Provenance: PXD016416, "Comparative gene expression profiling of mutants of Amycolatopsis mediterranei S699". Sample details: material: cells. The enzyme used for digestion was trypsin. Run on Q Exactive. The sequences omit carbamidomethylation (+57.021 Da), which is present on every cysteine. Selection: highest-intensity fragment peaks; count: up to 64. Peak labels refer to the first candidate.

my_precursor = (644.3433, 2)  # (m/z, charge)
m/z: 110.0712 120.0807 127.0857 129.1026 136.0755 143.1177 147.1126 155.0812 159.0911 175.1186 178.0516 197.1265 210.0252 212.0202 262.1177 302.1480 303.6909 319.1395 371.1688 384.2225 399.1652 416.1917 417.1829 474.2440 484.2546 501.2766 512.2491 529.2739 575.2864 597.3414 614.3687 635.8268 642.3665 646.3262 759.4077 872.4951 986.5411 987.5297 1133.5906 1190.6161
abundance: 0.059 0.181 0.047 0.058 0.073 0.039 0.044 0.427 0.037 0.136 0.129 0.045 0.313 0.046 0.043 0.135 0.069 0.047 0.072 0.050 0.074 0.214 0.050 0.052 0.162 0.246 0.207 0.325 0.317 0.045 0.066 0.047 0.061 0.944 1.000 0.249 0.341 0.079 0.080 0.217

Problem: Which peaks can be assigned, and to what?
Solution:
| m/z | ion |
|---|---|
| 759.4077 | y7 |
| 646.3262 | y6 |
| 155.0812 | b2 |
| 986.5411 | y9 |
| 529.2739 | b5 |
| 575.2864 | y5 |
| 872.4951 | y8 |
| 1190.6161 | y11 |
| 416.1917 | b4 |
| 512.2491 | b5-NH3 |
| 120.0807 | Imm-F |
| 175.1186 | y1 |
| 302.1480 | b3 |
| 1133.5906 | y10 |
| 399.1652 | b4-NH3 |
| 614.3687 | a6 |
| 642.3665 | b6 |
| 474.2440 | y4 |
| 635.8268 | prec-NH3^2 |
| 127.0857 | a2 |
| 319.1395 | GFN internal |
| 262.1177 | FN internal |

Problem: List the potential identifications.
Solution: PGFNLIATANNR (almost certain, 99%)

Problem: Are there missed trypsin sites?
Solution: It has none.

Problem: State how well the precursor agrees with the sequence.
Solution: Theory gives m/z 644.3438; the error is then -0.8 ppm.